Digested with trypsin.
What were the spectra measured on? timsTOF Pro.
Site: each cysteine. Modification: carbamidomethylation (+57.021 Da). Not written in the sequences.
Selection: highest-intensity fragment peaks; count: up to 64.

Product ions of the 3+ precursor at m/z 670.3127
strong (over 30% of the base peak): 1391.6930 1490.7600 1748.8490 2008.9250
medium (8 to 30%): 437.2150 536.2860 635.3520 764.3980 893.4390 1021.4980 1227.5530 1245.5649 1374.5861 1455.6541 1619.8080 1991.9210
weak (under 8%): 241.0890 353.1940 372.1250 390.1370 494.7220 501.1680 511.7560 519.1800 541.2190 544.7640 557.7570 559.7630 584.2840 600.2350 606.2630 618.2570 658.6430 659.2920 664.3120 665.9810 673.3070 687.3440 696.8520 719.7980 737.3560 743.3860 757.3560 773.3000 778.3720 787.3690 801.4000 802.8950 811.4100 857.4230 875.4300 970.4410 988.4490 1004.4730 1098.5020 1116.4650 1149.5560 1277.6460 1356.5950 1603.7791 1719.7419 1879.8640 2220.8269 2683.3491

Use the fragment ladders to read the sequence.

Precursor (3+) at m/z 670.3127: neutral mass 2007.916 Da.

y series read C-terminus first; origin at water plus a proton (19.018):
y 437.2150: +418.1972 = unidentified residues
y 536.2860: +99.0710 = V
y 635.3520: +99.0660 = V
y 764.3980: +129.0460 = E
y 893.4390: +129.0410 = E
y 1021.4980: +128.0590 = Q
y 1149.5560: +128.0580 = Q
y 1277.6460: +128.0900 = K
y 1391.6930: +114.0470 = N
y 1490.7600: +99.0670 = V
y 1619.8080: +129.0480 = E
y 1748.8490: +129.0410 = E
Remainder from the last y ion to MH+: 260.07 = perhaps E + M (order unknown)

Reading from the N-terminal end, the b series starts at a proton (1.007):
b 390.1370: +389.1297 = unidentified residues
b 519.1800: +129.0430 = E
b 988.4490: +469.2690 = unidentified residues
b 1374.5861: +386.1371 = unidentified residues

That gives [gap 260.07]EEVNKQQEEVV[gap 418.1972]; these steps do not settle the rest.

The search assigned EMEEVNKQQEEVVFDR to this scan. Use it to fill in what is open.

- EM: calculated 260.083, observed 260.07
- FDR: calculated 418.196, observed 418.1972
Its calculated mass is 2007.921 Da, and the precursor gives 2007.916.

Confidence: 0.99
Annotation:
mz,ion
2008.9250,prec
1391.6930,y11
1748.8490,y14
1490.7600,y12
536.2860,y4
764.3980,y6
635.3520,y5
1619.8080,y13
893.4390,y7
437.2150,y3
1455.6541,b12-18
1374.5861,b11
1021.4980,y8
1277.6460,y10
875.4300,y7-18
1879.8640,y15
1098.5020,b9-18
988.4490,b8
501.1680,b4-18
600.2350,b5-18
1356.5950,b11-18
970.4410,b8-18
801.4000,y13-18^2+
664.3120,prec-18^3+
1149.5560,y9
372.1250,b3-18
519.1800,b4
390.1370,b3
1004.4730,y8-17
687.3440,y11-18^2+
494.7220,b8^2+